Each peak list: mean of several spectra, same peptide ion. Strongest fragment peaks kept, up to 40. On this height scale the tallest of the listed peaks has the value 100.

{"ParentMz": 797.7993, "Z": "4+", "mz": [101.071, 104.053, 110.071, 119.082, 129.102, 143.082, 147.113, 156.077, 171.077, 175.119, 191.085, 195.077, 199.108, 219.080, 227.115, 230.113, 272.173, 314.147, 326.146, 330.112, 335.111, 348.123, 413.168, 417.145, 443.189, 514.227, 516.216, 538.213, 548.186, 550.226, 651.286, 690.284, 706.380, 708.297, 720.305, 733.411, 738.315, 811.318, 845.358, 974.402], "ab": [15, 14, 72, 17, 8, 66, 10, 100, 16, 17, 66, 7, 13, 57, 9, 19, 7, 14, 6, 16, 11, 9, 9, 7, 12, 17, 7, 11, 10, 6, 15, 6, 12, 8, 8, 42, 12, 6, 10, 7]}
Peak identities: 156.077 = y1 | 110.071 = immonium H | 191.085 = a2 | 219.080 = b2 | 230.113 = int(TQ) | 514.227 = y5 | 330.112 = int(DMT-H2O) | 651.286 = y6 | 101.071 = immonium Q | 104.053 = immonium M | 314.147 = y3 | 443.189 = y4 | 738.315 = y7 | 548.186 = b5-H2O | 413.168 = int(PEGE) | 348.123 = int(DMT) | 227.115 = y2 | 720.305 = y7-H2O | 326.146 = y6++ | 550.226 = int(PEGEH)
Interpretation: SMDMTQPEGEHSAHEGM[Oxidation]EGM[Oxidation]DMSHAESAH
Conf.: 0.35
Alternatives: SMDMTQPEGEHSAHEGMEGM[Oxidation]DM[Oxidation]SHAESAH, probability 0.20; SMDMTQPEGEHSAHEGM[Oxidation]EGMDM[Oxidation]SHAESAH, probability 0.15; SMDM[Oxidation]TQPEGEHSAHEGMEGM[Oxidation]DMSHAESAH, probability 0.10
The fragments leave the site open.

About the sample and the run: Source organism: Escherichia coli. Fragmentation was carried out by HCD.